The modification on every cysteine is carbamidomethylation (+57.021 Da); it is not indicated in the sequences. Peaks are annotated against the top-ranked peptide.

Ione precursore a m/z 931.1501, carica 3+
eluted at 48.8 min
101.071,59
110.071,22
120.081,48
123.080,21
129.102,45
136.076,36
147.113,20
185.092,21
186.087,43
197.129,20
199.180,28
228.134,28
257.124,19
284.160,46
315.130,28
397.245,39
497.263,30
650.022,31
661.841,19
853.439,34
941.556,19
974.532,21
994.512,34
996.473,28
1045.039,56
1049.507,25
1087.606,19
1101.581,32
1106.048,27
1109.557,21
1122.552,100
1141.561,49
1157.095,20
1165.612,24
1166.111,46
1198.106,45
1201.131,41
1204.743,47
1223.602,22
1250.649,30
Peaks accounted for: nothing assigned
Best hit: no peptide assigned

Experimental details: Proteins were proteolysed with trypsin. Peptides were fragmented with HCD and the spectra were recorded on Orbitrap Exploris 480.